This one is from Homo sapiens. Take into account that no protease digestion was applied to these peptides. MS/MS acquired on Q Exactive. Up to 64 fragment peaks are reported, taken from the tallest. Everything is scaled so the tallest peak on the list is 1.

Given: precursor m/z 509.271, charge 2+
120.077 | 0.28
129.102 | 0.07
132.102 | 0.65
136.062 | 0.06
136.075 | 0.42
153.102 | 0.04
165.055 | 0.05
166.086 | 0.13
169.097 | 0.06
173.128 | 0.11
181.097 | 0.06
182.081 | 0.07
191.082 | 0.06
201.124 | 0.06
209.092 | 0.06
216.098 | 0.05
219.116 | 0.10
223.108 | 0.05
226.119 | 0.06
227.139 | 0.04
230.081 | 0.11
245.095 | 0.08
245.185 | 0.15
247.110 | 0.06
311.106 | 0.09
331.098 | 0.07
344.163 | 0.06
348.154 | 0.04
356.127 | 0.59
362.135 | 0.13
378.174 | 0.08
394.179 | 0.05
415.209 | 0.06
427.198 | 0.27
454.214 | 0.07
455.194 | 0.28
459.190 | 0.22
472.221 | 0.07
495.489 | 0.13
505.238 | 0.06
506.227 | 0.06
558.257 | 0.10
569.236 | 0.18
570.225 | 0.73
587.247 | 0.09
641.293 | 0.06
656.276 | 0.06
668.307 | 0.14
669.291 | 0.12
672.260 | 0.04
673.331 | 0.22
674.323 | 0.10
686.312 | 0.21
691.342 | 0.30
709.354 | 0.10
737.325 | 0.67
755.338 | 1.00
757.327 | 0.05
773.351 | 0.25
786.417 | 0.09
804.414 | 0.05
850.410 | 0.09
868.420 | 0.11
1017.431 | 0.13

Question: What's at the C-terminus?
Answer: Leucine or isoleucine, i.e. L/I.

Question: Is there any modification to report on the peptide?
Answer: Yes, the peptide has oxidation on M3.

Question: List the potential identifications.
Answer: QPM[Oxidation]VDVSIL
Chance of being right: 0.99
Alternatives: n/a

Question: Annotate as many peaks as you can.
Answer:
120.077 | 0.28 n/a
129.102 | 0.07 n/a
132.102 | 0.65 y1+
136.062 | 0.06 n/a
136.075 | 0.42 n/a
153.102 | 0.04 n/a
165.055 | 0.05 n/a
166.086 | 0.13 n/a
169.097 | 0.06 n/a
173.128 | 0.11 internal-SI-CO
181.097 | 0.06 n/a
182.081 | 0.07 n/a
191.082 | 0.06 n/a
201.124 | 0.06 internal-SI
209.092 | 0.06 b2-NH3+
216.098 | 0.05 n/a
219.116 | 0.10 internal-M[Oxidation]V-CO
223.108 | 0.05 n/a
226.119 | 0.06 b2+
227.139 | 0.04 n/a
230.081 | 0.11 n/a
245.095 | 0.08 internal-PM[Oxidation]
245.185 | 0.15 y2+
247.110 | 0.06 internal-M[Oxidation]V
311.106 | 0.09 n/a
331.098 | 0.07 n/a
344.163 | 0.06 internal-PM[Oxidation]V
348.154 | 0.04 n/a
356.127 | 0.59 b3-NH3+
362.135 | 0.13 internal-M[Oxidation]VD
378.174 | 0.08 n/a
394.179 | 0.05 n/a
415.209 | 0.06 n/a
427.198 | 0.27 n/a
454.214 | 0.07 b4-H2O+
455.194 | 0.28 b4-NH3+
459.190 | 0.22 internal-PM[Oxidation]VD
472.221 | 0.07 b4+
495.489 | 0.13 n/a
505.238 | 0.06 n/a
506.227 | 0.06 n/a
558.257 | 0.10 internal-PM[Oxidation]VDV
569.236 | 0.18 b5-H2O+
570.225 | 0.73 b5-NH3+
587.247 | 0.09 b5+
641.293 | 0.06 n/a
656.276 | 0.06 n/a
668.307 | 0.14 b6-H2O+
669.291 | 0.12 b6-NH3+
672.260 | 0.04 n/a
673.331 | 0.22 n/a
674.323 | 0.10 n/a
686.312 | 0.21 b6+
691.342 | 0.30 n/a
709.354 | 0.10 b7-CH4SO+
737.325 | 0.67 n/a
755.338 | 1.00 b7-H2O+
757.327 | 0.05 n/a
773.351 | 0.25 b7+
786.417 | 0.09 n/a
804.414 | 0.05 n/a
850.410 | 0.09 n/a
868.420 | 0.11 b8-H2O+
1017.431 | 0.13 n/a

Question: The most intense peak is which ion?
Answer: That's b7-H2O+ at m/z 755.338, in other words the first 7 residues (QPMVDVS), charge 1+ after loss of water.

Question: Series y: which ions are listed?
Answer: y1 and y2.